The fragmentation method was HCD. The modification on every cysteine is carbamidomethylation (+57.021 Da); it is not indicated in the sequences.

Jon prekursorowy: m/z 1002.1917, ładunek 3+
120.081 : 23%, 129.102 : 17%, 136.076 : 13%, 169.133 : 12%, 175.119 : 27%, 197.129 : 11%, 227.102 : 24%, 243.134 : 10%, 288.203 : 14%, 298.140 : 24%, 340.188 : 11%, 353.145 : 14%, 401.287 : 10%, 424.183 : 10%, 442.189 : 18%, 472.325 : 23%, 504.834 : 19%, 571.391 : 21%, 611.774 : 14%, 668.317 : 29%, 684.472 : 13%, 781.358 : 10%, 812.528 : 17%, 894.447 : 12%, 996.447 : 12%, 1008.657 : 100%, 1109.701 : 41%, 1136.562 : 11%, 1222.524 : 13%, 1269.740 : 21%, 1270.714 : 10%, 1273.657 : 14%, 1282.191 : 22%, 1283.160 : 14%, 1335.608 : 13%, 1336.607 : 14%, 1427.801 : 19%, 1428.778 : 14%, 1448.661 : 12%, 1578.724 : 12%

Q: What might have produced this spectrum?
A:
#1 SGPEAPWRDPELLEGTCTPVQLVALIR, probability 0.99

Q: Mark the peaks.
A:
- y1, 175.119
- y2, 288.203
- y3, 401.287
- y4, 472.325
- y5, 571.391
- y6, 684.472
- y7, 812.528
- y9, 1008.657
- y9^2, 504.834
- y10, 1109.701
- y11, 1269.740
- y13, 1427.801
- y22^2, 1282.191
- b5, 442.189
- b9, 996.447
- b11, 1222.524
- b11^2, 611.774
- b12, 1335.608
- b12^2, 668.317
- y22-NH3^2, 1273.657
- b4-H2O, 353.145
- b5-H2O, 424.183
- internal-PV-CO, 169.133
- internal-PV, 197.129
- internal-PE, 227.102
- internal-EL, 243.134
- internal-PEA, 298.140
- internal-PEL, 340.188
- internal-PWRDPE, 781.358
- b12 M+1, 1336.607